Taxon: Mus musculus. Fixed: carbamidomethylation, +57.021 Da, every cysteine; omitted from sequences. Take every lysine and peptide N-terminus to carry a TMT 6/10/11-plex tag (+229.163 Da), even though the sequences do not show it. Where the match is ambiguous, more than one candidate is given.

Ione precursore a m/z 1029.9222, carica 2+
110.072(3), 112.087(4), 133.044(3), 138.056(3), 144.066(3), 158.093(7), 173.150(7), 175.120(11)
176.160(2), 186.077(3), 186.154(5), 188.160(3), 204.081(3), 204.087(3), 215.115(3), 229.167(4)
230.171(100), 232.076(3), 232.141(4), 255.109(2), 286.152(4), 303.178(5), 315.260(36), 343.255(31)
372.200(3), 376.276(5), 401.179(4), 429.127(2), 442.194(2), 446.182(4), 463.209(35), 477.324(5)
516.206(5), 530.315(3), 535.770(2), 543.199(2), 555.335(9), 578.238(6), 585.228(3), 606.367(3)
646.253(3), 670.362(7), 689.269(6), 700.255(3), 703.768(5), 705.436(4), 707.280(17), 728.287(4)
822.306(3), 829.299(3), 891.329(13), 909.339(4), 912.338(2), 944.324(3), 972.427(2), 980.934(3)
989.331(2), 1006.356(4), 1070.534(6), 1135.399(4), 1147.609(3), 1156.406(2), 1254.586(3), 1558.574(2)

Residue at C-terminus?
R, arginine.

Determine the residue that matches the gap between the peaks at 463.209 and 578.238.
The spacing comes out at 115.029. That corresponds to aspartate (D), residue mass 115.027.

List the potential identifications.
IPDDREDS(ph)DEDCAGR
Probability correct: 0.99

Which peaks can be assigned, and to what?
175.120  y1
232.141  y2
303.178  y3
463.209  y4
578.238  y5
707.280  y6
822.306  y7
343.255  b1
555.335  b3
670.362  b4
1070.534  b7
535.770  b7^2
158.093  y1-NH3
215.115  y2-NH3
286.152  y3-NH3
446.182  y4-NH3
689.269  y6-H2O
891.329  y8-H3PO4
1006.356  y9-H3PO4
1135.399  y10-H3PO4
646.253  y11-H3PO4^2
703.768  y12-H3PO4^2
1254.586  b9-H3PO4
315.260  a1
980.934  precursor-H3PO4^2
204.081  int. CA-CO
232.076  int. CA
401.179  int. DRE
516.206  int. DDRE
728.287  int. PDDRED
112.087  imm. R-NH3
133.044  imm. C(cam)
230.171  cleaved tag

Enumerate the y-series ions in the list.
y1, y2, y3, y4, y5, y6 and y7.